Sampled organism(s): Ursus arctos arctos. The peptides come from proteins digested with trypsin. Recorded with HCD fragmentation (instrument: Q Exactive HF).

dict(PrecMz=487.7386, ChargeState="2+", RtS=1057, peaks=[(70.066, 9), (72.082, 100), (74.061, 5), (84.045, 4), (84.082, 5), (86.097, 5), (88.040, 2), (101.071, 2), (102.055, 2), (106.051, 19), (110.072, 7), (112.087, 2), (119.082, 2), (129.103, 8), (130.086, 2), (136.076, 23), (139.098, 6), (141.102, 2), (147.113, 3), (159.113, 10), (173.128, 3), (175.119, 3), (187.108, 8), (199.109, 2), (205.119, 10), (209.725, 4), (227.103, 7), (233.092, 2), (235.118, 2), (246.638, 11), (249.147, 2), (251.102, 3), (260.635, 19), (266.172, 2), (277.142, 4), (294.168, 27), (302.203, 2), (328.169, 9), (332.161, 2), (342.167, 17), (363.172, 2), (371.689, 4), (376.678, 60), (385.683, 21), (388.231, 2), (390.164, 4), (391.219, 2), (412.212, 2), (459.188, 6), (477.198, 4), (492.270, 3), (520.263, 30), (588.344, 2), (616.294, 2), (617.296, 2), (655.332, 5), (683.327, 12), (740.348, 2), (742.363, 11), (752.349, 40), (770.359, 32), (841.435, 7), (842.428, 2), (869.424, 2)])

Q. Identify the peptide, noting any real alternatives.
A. RHPEYSVS
Assignment confidence: 0.98
Alternative assignments: none close

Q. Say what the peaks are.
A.
y1 106.051
y2 205.119
b2 294.168
b3 391.219
b4 520.263
b4++ 260.635
b5 683.327
b5++ 342.167
b6 770.359
b6++ 385.683
b7 869.424
y1-H2O 88.040
y2-H2O 187.108
b2-NH3 277.142
b6-H2O 752.349
b6-H2O++ 376.678
a2 266.172
a4 492.270
a5 655.332
a6 742.363
a7 841.435
int(PE-CO) 199.109
int(PE) 227.103
int(YS-H2O) 233.092
int(HP) 235.118
int(YS) 251.102
int(PEY) 390.164
int(PEYS) 477.198
immonium P 70.066
immonium V 72.082
immonium E-H2O 84.045
immonium E 102.055
immonium H 110.072
immonium R-NH3 112.087
immonium Y 136.076

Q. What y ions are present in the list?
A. y1 and y2.